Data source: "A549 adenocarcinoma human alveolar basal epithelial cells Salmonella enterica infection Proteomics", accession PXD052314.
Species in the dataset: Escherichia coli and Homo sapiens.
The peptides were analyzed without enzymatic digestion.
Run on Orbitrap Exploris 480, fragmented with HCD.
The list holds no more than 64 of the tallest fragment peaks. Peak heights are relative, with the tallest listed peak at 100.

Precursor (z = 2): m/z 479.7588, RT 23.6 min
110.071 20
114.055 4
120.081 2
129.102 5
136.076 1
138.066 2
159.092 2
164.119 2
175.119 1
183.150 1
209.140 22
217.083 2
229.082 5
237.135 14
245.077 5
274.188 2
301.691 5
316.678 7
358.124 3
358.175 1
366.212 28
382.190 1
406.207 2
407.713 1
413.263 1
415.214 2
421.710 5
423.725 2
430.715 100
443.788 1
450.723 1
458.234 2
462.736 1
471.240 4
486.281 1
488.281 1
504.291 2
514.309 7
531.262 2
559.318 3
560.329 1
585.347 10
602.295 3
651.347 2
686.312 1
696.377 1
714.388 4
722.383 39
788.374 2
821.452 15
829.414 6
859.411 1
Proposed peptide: HVYAIREA - confident
Mods: none
Molecular formula: C43H67N13O12
Intensity explained: 34%
Cleavages seen: 4 of 7
Measured neutral mass: 957.503 Da
Residues the ladder does not order: I5-A8
Explained peaks: y4 at 488.28 | y5 at 559.32 | y6 at 722.38 | y7 at 821.45 | b2 at 237.14 | b4 at 471.24 | y3-NH3 at 358.18 | b3-H2O at 382.19 | a2 at 209.14 | int YAIR at 504.29 | imm(H) at 110.07 | imm(Y) at 136.08